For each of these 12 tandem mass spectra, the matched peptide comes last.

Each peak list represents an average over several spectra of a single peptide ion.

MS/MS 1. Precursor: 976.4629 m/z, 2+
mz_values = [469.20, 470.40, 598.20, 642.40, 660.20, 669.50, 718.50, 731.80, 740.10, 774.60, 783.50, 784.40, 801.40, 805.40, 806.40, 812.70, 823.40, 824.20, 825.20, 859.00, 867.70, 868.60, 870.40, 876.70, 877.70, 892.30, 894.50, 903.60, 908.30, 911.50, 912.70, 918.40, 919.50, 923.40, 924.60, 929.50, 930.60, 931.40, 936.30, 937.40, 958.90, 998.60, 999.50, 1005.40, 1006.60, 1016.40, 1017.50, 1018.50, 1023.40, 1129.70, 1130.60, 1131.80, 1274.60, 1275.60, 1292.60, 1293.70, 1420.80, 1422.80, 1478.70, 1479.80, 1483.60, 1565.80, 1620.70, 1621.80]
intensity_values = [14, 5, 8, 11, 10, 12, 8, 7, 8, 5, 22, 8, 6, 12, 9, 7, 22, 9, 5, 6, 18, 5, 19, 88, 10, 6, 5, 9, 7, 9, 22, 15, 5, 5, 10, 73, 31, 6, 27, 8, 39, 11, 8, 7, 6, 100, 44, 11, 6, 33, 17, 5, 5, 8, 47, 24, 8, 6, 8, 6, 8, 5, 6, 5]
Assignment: AEWSGEYISPYAEHGKK
Match confidence: 0.99
Bonds covered: 12 of 16
Fragment matches: 469.20: y4, 598.20: y5, 669.50: y6, 929.50: y8, 1016.40: y9, 1129.70: y10, 1292.60: y11, 1478.70: y13, 740.10: y13++, 1565.80: y14, 783.50: y14++, 876.70: y15++, 660.20: b6, 823.40: b7, 936.30: b8, 1023.40: b9, 1483.60: b13, 1620.70: b14, 903.60: b16++, 911.50: y8-H2O, 1274.60: y11-H2O, 1275.60: y11-NH3, 805.40: b7-H2O, 918.40: b8-H2O, 1005.40: b9-H2O, 908.30: a8, 470.40: y4 iso1, 919.50: b8-H2O iso1, 930.60: y8 iso1, 937.40: b8 iso1, 1017.50: y9 iso1, 1130.60: y10 iso1, 1293.70: y11 iso1, 1479.80: y13 iso1, 1621.80: b14 iso1

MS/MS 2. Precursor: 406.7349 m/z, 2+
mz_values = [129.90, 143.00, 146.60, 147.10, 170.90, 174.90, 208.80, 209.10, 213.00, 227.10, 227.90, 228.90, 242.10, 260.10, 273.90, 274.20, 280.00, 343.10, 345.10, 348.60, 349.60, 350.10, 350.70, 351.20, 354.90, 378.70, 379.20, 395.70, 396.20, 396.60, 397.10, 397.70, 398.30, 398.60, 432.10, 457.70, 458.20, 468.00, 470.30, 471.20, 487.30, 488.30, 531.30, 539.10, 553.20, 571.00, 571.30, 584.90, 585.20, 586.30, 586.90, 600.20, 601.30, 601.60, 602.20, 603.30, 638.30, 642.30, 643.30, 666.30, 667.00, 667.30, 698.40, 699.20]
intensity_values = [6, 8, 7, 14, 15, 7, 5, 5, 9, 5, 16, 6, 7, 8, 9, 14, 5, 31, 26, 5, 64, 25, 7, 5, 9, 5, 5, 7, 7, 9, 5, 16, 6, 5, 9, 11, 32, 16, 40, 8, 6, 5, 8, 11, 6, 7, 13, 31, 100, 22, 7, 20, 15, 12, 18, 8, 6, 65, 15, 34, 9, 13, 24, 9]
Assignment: GLGDVPVR
Match confidence: 0.95
Bonds covered: 5 of 7
Fragment matches: 174.90: y1, 274.20: y2, 470.30: y4, 585.20: y5, 642.30: y6, 170.90: b2, 227.90: b3, 343.10: b4, 539.10: b6, 638.30: b7, 143.00: a2, 397.70: precursor-H2O++, 471.20: y4 iso1, 586.30: y5 iso1, 643.30: y6 iso1

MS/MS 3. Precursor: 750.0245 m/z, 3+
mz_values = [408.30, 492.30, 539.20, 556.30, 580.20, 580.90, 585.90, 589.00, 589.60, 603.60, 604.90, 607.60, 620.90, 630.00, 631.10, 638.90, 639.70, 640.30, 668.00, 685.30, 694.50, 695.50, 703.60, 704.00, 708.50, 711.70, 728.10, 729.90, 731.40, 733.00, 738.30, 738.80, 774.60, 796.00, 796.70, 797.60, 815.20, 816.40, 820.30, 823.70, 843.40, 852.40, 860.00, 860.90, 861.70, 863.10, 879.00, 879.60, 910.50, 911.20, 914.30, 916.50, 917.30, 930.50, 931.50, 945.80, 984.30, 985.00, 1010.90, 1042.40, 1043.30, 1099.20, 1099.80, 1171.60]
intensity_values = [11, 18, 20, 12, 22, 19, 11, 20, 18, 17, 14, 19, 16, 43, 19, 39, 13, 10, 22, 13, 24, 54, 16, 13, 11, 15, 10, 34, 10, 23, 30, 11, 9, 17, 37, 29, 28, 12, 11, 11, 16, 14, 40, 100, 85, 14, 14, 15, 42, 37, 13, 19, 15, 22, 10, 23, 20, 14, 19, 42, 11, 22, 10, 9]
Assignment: EVPPC[Carbamidomethyl]FIAGAEFDPLLDDSR
Match confidence: 0.99
Bonds covered: 8 of 19
Fragment matches: 815.20: y7, 408.30: y7++, 930.50: y8, 603.60: y10++, 638.90: y11++, 668.00: y12++, 703.60: y13++, 843.40: b7, 914.30: b8, 1042.40: b10, 1171.60: b11, 879.00: b16++, 931.50: y8 iso1, 1043.30: b10 iso1

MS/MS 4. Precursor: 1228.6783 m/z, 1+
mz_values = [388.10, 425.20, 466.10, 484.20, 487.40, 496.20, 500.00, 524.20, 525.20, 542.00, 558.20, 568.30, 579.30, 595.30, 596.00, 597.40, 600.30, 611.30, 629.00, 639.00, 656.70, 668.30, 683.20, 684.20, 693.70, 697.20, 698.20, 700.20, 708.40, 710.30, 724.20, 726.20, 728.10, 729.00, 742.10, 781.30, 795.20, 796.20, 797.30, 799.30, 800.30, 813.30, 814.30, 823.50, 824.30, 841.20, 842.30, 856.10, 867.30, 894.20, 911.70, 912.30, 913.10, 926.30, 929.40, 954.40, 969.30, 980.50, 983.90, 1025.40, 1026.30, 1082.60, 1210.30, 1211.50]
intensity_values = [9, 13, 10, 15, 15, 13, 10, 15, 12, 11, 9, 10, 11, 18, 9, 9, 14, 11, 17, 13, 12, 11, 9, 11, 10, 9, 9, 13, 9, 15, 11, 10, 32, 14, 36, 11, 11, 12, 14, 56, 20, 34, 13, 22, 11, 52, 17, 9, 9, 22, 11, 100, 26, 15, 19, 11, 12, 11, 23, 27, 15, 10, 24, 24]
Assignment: AIDEAELVALGK
Match confidence: 0.99
Bonds covered: 7 of 11
Fragment matches: 388.10: y4, 600.30: y6, 929.40: y9, 500.00: b5, 629.00: b6, 742.10: b7, 841.20: b8, 912.30: b9, 1025.40: b10, 724.20: b7-H2O, 894.20: b9-H2O, 813.30: a8, 842.30: b8 iso1, 1026.30: b10 iso1

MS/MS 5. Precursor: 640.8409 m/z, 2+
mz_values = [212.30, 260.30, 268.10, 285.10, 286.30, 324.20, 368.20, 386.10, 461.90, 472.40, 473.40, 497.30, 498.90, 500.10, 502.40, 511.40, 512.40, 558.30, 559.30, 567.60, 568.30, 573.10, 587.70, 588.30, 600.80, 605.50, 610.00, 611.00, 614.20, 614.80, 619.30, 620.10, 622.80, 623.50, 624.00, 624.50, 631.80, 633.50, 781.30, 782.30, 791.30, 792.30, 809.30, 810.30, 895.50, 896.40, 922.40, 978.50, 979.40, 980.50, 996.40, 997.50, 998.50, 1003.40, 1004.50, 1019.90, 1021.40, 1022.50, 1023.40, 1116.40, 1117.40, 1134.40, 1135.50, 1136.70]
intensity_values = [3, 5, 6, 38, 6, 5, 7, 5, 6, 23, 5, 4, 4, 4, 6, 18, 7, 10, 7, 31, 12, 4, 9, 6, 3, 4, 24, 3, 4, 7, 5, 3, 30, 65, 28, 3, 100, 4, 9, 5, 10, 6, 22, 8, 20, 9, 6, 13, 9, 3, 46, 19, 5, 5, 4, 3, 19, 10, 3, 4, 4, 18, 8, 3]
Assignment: FHTNHGDIVIK
Match confidence: 0.99
Bonds covered: 8 of 10
Fragment matches: 260.30: y2, 472.40: y4, 781.30: y7, 895.50: y8, 996.40: y9, 498.90: y9++, 567.60: y10++, 285.10: b2, 386.10: b3, 500.10: b4, 809.30: b7, 922.40: b8, 1021.40: b9, 511.40: b9++, 1134.40: b10, 978.50: y9-H2O, 558.30: y10-H2O++, 368.20: b3-H2O, 619.30: b5-H2O, 791.30: b7-H2O, 1003.40: b9-H2O, 1117.40: b10-NH3, 631.80: precursor-H2O++, 473.40: y4 iso1, 782.30: y7 iso1, 810.30: b7 iso1, 896.40: y8 iso1, 979.40: y9-H2O iso1, 997.50: y9 iso1, 1022.50: b9 iso1, 1135.50: b10 iso1

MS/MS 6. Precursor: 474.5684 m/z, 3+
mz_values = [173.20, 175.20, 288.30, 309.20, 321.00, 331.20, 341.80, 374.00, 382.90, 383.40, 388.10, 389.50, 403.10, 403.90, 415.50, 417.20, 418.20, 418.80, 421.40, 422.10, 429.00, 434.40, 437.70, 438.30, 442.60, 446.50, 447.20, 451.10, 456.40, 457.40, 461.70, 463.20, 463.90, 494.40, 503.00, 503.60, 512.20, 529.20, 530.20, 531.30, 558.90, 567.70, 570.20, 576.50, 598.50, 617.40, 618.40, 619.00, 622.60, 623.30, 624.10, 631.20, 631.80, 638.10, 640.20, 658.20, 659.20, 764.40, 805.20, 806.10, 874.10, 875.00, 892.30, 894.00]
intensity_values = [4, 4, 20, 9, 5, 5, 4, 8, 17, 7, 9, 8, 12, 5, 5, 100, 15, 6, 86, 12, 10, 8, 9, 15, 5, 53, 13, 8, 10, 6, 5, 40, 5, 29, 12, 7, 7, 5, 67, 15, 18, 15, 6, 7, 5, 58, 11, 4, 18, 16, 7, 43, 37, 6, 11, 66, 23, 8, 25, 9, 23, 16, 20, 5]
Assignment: AAQEEEFSLELR
Match confidence: 0.99
Bonds covered: 8 of 11
Fragment matches: 175.20: y1, 288.30: y2, 417.20: y3, 530.20: y4, 617.40: y5, 309.20: y5++, 764.40: y6, 382.90: y6++, 576.50: y9++, 529.20: b5, 658.20: b6, 805.20: b7, 403.10: b7++, 892.30: b8, 446.50: b8++, 437.70: b8-H2O++, 494.40: b9-H2O++, 558.90: b10-H2O++, 640.20: y10++ or b6-H2O, 418.20: y3 iso1, 531.30: y4 iso1, 618.40: y5 iso1, 659.20: b6 iso1, 806.10: b7 iso1

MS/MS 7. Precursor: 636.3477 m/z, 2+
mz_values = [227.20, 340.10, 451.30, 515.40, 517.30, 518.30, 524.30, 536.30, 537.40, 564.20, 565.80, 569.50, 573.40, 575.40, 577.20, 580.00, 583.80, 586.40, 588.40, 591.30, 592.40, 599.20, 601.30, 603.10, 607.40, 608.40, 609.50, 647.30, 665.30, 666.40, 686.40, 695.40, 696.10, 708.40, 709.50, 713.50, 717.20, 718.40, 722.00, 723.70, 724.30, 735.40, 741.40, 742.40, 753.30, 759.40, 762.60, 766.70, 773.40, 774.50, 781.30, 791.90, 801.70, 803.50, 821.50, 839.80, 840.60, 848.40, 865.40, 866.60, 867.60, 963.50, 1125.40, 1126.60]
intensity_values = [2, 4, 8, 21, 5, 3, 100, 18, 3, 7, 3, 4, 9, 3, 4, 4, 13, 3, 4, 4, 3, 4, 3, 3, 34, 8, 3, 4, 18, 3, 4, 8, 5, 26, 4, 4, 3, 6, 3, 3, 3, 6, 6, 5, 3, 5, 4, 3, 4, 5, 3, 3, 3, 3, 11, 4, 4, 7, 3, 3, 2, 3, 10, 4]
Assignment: E[Glu->pyro-Glu]LPELTAEFIK
Match confidence: 0.99
Bonds covered: 7 of 10
Fragment matches: 536.30: y4, 607.40: y5, 708.40: y6, 821.50: y7, 524.30: y9++, 451.30: b4, 564.20: b5, 665.30: b6, 865.40: b8, 1125.40: b10, 803.50: y7-H2O, 515.40: y9-H2O++, 647.30: b6-H2O, 718.40: b7-H2O, 537.40: y4 iso1, 608.40: y5 iso1, 666.40: b6 iso1, 709.50: y6 iso1, 1126.60: b10 iso1

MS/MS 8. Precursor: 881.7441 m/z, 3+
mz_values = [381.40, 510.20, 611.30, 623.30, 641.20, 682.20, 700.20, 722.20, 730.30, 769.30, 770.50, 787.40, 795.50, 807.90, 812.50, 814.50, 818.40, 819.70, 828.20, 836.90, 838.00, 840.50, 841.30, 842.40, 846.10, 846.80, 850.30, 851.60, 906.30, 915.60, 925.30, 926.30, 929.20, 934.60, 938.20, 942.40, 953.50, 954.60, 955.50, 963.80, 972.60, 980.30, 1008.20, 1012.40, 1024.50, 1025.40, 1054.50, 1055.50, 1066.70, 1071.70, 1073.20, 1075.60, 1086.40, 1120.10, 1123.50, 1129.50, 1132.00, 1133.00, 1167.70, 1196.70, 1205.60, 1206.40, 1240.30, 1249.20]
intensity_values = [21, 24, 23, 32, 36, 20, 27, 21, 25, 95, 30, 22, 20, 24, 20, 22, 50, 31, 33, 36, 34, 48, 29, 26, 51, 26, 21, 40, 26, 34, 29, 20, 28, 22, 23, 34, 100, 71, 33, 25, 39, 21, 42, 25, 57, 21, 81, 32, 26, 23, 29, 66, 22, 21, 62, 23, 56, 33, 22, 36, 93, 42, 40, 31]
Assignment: EAWNQANQSGAM[Oxidation]GDLTALQM[Oxidation]IFSK
Match confidence: 0.99
Bonds covered: 15 of 23
Fragment matches: 641.20: y5, 769.30: y6, 953.50: y8, 1054.50: y9, 1167.70: y10, 807.90: y15++, 851.60: y16++, 915.60: y17++, 972.60: y18++, 1008.20: y19++, 700.20: b6, 942.40: b8, 1086.40: b10, 795.50: b15++, 846.10: b16++, 938.20: b18++, 1075.60: b20++, 1132.00: b21++, 1205.60: b22++, 1249.20: b23++, 1120.10: y21-H2O++, 611.30: b5-H2O, 682.20: b6-H2O, 925.30: b8-NH3, 1012.40: b9-NH3, 836.90: b16-H2O++, 1196.70: b22-H2O++, 1129.50: a11 or y21++, 926.30: b8-NH3 iso1, 954.60: y8 iso1, 1055.50: y9 iso1

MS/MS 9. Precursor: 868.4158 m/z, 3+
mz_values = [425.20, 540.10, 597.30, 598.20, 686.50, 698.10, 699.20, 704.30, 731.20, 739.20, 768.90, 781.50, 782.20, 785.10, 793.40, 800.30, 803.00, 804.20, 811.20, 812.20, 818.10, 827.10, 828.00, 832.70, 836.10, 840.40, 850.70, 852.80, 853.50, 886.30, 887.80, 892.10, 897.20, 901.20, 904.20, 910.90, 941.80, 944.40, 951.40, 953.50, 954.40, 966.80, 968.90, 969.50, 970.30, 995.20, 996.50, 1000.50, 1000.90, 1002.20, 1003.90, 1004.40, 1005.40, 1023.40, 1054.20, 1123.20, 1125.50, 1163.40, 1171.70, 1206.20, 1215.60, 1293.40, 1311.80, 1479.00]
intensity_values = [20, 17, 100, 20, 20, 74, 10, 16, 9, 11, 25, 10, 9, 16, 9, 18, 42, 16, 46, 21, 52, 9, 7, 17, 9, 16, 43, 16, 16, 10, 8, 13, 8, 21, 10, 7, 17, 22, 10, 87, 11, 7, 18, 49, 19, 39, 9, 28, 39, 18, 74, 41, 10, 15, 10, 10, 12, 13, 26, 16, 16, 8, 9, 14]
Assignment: EM[Oxidation]GTGLVVTELM[Oxidation]GQGVSAITGDYSR
Match confidence: 0.90
Bonds covered: 12 of 24
Fragment matches: 425.20: y3, 540.10: y4, 597.30: y5, 698.10: y6, 811.20: y7, 969.50: y9, 1125.50: y11, 850.70: y16++, 901.20: y17++, 704.30: b7, 904.20: b9, 1293.40: b12, 818.10: b16++, 897.20: b18++, 953.50: b19++, 1003.90: b20++, 1171.70: b23++, 951.40: y9-H2O, 886.30: b9-H2O, 887.80: b18-H2O++, 944.40: b19-H2O++, 995.20: b20-H2O++, 1023.40: b21-H2O++, 1206.20: b24-H2O++, 598.20: y5 iso1, 699.20: y6 iso1, 812.20: y7 iso1

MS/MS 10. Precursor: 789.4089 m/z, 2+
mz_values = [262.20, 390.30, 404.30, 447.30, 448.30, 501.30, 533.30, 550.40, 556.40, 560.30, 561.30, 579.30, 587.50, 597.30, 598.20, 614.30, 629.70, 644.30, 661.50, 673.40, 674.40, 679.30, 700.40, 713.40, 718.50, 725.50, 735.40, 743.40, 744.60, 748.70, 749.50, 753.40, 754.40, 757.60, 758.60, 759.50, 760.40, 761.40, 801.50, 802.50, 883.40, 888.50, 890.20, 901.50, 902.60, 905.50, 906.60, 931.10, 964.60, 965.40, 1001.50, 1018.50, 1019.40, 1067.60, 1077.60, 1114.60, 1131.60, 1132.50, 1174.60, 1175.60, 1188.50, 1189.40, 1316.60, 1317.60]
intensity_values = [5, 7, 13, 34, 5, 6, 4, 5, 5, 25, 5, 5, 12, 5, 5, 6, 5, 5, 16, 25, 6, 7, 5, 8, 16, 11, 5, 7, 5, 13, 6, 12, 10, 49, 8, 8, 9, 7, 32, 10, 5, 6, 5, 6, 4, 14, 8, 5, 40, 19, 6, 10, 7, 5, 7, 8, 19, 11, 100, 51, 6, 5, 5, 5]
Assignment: AANM[Oxidation]PLYQLLGGASR
Match confidence: 0.99
Bonds covered: 11 of 14
Fragment matches: 262.20: y2, 390.30: y4, 447.30: y5, 560.30: y6, 673.40: y7, 801.50: y8, 964.60: y9, 1077.60: y10, 1174.60: y11, 661.50: y12++, 718.50: y13++, 404.30: b4, 501.30: b5, 614.30: b6, 905.50: b8, 1018.50: b9, 1131.60: b10, 1188.50: b11, 1316.60: b13, 597.30: b6-NH3, 760.40: b7-NH3, 888.50: b8-NH3, 1001.50: b9-NH3, 1114.60: b10-NH3, 448.30: y5 iso1, 561.30: y6 iso1, 674.40: y7 iso1, 802.50: y8 iso1, 906.60: b8 iso1, 965.40: y9 iso1, 1019.40: b9 iso1, 1132.50: b10 iso1, 1175.60: y11 iso1, 1189.40: b11 iso1, 1317.60: b13 iso1

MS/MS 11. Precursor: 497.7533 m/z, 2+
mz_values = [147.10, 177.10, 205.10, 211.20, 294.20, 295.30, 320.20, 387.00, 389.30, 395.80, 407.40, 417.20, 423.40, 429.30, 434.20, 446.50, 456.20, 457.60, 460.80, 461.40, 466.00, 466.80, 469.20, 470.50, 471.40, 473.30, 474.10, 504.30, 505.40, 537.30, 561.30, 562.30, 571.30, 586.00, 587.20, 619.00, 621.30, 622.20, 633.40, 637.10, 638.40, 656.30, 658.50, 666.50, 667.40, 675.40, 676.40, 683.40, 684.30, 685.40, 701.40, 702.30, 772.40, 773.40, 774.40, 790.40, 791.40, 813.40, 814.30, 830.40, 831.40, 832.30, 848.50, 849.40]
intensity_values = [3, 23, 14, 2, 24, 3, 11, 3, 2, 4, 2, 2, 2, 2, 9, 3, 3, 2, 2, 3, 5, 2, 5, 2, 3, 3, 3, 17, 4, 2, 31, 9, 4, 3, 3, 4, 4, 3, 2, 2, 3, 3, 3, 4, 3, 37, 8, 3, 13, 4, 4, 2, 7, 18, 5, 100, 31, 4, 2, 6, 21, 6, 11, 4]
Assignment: GFDNGPLFK
Match confidence: 0.99
Bonds covered: 7 of 8
Fragment matches: 147.10: y1, 294.20: y2, 407.40: y3, 504.30: y4, 561.30: y5, 675.40: y6, 790.40: y7, 205.10: b2, 320.20: b3, 434.20: b4, 701.40: b7, 848.50: b8, 389.30: y3-H2O, 772.40: y7-H2O, 773.40: y7-NH3, 417.20: b4-NH3, 474.10: b5-NH3, 571.30: b6-NH3, 683.40: b7-H2O, 684.30: b7-NH3, 830.40: b8-H2O, 831.40: b8-NH3, 177.10: a2, 505.40: y4 iso1, 562.30: y5 iso1, 676.40: y6 iso1, 685.40: b7-NH3 iso1, 702.30: b7 iso1, 774.40: y7-NH3 iso1, 791.40: y7 iso1, 832.30: b8-NH3 iso1, 849.40: b8 iso1

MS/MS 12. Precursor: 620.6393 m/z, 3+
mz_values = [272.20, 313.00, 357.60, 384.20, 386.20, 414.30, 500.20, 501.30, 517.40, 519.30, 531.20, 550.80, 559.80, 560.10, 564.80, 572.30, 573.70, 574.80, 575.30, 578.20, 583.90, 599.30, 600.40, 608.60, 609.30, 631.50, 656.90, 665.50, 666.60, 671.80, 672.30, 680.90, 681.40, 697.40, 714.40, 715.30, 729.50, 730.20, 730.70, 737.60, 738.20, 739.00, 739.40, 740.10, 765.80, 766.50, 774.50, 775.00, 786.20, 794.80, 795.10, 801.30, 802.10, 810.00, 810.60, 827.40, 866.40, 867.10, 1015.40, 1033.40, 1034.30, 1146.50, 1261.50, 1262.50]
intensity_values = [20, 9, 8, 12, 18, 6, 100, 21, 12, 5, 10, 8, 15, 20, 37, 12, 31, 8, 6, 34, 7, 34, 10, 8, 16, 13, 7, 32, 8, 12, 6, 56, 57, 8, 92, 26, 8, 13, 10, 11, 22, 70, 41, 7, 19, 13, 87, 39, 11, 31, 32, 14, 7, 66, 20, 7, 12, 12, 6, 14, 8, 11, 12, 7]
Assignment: GALAAFYHDSLDVNNPR
Match confidence: 0.99
Bonds covered: 12 of 16
Fragment matches: 272.20: y2, 386.20: y3, 500.20: y4, 599.30: y5, 714.40: y6, 357.60: y6++, 827.40: y7, 414.30: y7++, 583.90: y10++, 665.50: y11++, 739.00: y12++, 774.50: y13++, 810.00: y14++, 866.40: y15++, 578.20: y15+++, 384.20: b5, 531.20: b6, 1033.40: b10, 517.40: b10++, 1146.50: b11, 573.70: b11++, 1261.50: b12, 631.50: b12++, 680.90: b13++, 795.10: b15++, 697.40: y6-NH3, 1015.40: b10-H2O, 564.80: b11-H2O++, 671.80: b13-H2O++, 765.80: y13-NH3++ or y13-H2O++, 501.30: y4 iso1, 600.40: y5 iso1, 715.30: y6 iso1, 1034.30: b10 iso1, 1262.50: b12 iso1

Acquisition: The material is from Escherichia coli. Ions fragmented via CID. Low-resolution MS/MS; allow 0.5 m/z on fragment masses.